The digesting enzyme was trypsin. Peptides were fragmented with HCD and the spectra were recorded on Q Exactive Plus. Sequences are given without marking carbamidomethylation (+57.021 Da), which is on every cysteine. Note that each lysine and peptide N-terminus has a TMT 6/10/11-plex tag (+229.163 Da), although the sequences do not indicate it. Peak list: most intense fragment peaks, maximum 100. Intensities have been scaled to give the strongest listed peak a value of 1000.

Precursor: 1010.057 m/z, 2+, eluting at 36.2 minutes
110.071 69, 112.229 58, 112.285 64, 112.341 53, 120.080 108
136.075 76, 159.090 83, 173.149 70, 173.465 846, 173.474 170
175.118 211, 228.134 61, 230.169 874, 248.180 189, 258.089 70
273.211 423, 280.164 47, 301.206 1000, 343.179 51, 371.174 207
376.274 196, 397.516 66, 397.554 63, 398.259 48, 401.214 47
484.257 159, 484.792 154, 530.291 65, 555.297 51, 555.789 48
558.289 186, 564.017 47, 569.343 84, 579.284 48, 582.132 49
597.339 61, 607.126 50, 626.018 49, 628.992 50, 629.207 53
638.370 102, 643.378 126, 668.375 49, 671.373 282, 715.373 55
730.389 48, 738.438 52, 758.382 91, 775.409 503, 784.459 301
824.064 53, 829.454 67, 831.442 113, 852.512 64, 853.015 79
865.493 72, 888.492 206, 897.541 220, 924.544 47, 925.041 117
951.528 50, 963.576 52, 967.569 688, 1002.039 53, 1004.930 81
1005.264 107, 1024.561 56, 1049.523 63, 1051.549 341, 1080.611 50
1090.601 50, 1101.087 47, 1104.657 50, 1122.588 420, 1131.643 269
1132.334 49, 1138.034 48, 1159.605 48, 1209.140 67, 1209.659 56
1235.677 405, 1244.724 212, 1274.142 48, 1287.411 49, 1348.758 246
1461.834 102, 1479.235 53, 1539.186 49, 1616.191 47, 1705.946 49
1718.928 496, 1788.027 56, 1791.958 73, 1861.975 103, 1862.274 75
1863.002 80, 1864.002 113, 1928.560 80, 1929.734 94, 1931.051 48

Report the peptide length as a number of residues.
Peptide length = 16 residues.

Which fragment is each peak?
120.080  immonium F
136.075  immonium Y
175.118  y1
228.134  internal VGA
230.169  whole tag
258.089  internal PC
273.211  a1
301.206  b1
371.174  internal PCL
398.259  b2
484.257  internal PCLL
530.291  a3
558.289  b3
579.284  y5
597.339  internal PCLLL
643.378  a4
668.375  internal PCLLLA
671.373  b4
758.382  y7-NH3
775.409  y7
784.459  b5
888.492  y8
897.541  b6
1051.549  y9
1122.588  y10
1131.643  b8
1235.677  y11
1244.724  b9
1348.758  y12
1461.834  y13
1718.928  y15

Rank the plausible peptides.
1) APCLLLAYLPVGAFER | 90%

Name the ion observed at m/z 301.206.
m/z 301.206 is identified as b1, representing the first residue (A), charge 1+.

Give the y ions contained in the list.
y1, y5, y7, y8, y9, y10, y11, y12, y13 and y15.